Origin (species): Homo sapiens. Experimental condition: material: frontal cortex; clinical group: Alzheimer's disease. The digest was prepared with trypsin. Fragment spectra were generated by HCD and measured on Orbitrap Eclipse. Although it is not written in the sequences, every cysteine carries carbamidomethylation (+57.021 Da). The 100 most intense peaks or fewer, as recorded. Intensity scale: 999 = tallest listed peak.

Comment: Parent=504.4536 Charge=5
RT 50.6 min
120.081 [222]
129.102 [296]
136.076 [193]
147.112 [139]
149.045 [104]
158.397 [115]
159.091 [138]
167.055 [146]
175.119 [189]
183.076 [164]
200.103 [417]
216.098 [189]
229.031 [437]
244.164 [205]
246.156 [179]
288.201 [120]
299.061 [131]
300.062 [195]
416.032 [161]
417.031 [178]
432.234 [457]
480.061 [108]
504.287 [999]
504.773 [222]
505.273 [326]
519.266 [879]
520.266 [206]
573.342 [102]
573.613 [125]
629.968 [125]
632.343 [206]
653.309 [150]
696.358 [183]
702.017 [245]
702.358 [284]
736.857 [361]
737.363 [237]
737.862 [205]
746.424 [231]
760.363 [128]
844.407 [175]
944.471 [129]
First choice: AQSQPESDKDHERPLPALSWAR (prob. 90%)
Modifications: none | Precursor error: -1.8 ppm | Backbone bonds with an ion: 8 of 21 | Protein: Membrane-associated phosphatidylinositol transfer protein 3 (PITPNM3, Q9BZ71) | Species: Homo sapiens | Observed mass: 2517.232 Da | Stretches of unproven order: A1-Q2, S3-Q4, P5-L15, P16-A17
Assignments: y4 (519.266), y3 (432.234), b2 (200.103), y18^3 (702.017), internal-HERP (520.266), y5 (632.343), y1 (175.119), y2 (246.156), b2-NH3 (183.076), Imm-W (159.091), b15^3 (573.613)